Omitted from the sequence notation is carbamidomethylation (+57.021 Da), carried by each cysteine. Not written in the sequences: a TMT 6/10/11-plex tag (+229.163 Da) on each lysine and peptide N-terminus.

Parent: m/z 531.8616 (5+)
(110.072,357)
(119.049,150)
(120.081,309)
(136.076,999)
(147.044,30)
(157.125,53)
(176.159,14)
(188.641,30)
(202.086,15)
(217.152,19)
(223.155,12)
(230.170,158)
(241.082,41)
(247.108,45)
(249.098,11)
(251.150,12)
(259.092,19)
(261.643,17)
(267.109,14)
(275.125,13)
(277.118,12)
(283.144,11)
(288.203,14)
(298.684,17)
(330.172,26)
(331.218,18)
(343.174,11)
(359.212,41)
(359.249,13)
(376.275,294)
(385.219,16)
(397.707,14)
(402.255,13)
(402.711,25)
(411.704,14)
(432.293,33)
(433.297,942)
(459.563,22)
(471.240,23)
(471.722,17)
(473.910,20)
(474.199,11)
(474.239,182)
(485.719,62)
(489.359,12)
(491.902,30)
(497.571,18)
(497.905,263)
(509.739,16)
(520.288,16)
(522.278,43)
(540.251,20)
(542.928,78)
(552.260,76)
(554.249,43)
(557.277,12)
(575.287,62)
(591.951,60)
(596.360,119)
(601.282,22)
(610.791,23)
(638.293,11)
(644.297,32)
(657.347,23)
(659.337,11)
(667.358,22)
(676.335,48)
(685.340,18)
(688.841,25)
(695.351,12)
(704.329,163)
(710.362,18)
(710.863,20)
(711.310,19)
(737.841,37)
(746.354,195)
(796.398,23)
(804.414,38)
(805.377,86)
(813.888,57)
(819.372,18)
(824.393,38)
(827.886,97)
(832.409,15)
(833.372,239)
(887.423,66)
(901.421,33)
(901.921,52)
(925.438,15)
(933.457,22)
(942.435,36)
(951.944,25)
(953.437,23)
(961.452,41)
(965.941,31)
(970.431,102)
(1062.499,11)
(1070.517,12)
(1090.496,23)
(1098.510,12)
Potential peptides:
* EDTEEHHLRDYFEEYGK	firm, 99%
Modified residues: only the fixed ones; Molecular formula: C112[13C]8H173N27[15N]2O39; Error: +2.3 ppm; Intensity explained: 80%; Backbone bonds with an ion: 16 of 16; Protein match: Heterogeneous nuclear ribonucleoproteins A2/B1 (HNRNPA2B1, P22626); Taxon: Homo sapiens; Order not shown by the fragments: none
What each peak is: 376.275 is y1, 188.641 is y1^2+, 433.297 is y2, 217.152 is y2^2+, 596.360 is y3, 298.684 is y3^2+, 359.212 is b1, 474.239 is b2, 575.287 is b3, 704.329 is b4, 833.372 is b5, 970.431 is b6, 485.719 is b6^2+, 554.249 is b7^2+, 610.791 is b8^2+, 688.841 is b9^2+, 459.563 is b9^3+, 746.354 is b10^2+, 497.905 is b10^3+, 827.886 is b11^2+, 552.260 is b11^3+, 901.421 is b12^2+, 601.282 is b12^3+, 965.941 is b13^2+, 644.297 is b13^3+, 359.249 is y1-17, 557.277 is b3-18, 737.841 is b10-17^2+, 819.372 is b11-17^2+, 331.218 is a1, 676.335 is a4, 805.377 is a5, 942.435 is a6, 223.155 is int. HL-28, 241.082 is int. EE-18, 249.098 is int. EH-18, 251.150 is int. HL, 259.092 is int. EE, 267.109 is int. EH, 275.125 is int. HH, 277.118 is int. FE, 385.219 is int. LRD, 522.278 is int. HLRD, 110.072 is immonium H, 120.081 is immonium F, 136.076 is immonium Y, 230.170 is cleaved tag, 901.921 is b12^2+ isotope

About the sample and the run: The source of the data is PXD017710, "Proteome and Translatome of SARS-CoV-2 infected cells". This sample is of Homo sapiens origin. Sample conditions: run type: fraction series; material: cells; fraction: 1. Protease: trypsin. Recorded with HCD fragmentation (instrument: Q Exactive HF).